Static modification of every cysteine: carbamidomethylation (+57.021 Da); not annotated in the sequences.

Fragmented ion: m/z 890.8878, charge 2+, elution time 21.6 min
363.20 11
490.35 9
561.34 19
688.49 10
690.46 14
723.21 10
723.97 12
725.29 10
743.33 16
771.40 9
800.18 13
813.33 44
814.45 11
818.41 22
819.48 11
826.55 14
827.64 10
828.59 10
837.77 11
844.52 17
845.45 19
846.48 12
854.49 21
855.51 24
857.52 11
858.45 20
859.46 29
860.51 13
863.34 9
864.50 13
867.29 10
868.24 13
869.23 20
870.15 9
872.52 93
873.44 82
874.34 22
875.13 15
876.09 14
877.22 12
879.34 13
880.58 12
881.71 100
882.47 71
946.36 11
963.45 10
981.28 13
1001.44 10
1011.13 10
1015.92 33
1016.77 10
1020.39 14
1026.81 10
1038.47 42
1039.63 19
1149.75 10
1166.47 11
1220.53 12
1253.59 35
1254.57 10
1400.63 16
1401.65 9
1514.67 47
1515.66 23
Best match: HENFSQGYQEAWER - very high
Modified residues: none | Error: +0.5 ppm | Bonds covered: 9 of 13 | Taxon: Equus caballus | Order not fixed by the main ion series: H1-E2, G7-Y8, W12-R14
Marked peaks:
490.35 → y3
561.34 → y4
690.46 → y5
818.41 → y6
1038.47 → y8
1166.47 → y9
1253.59 → y10
1400.63 → y11
1514.67 → y12
743.33 → b6
963.45 → b8
1220.53 → b10
813.33 → y13-H2O++
363.20 → b3-H2O
725.29 → b6-H2O
946.36 → b8-NH3
881.71 → precursor-H2O++
819.48 → y6 iso1
1039.63 → y8 iso1
1254.57 → y10 iso1
1401.65 → y11 iso1
1515.66 → y12 iso1

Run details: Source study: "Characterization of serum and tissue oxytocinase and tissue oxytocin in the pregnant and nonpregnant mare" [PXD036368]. The sample was obtained from Equus caballus. The proteins were cleaved with trypsin. Instrument for these spectra: Orbitrap Fusion. Expect fragment mass errors of up to 0.5 m/z.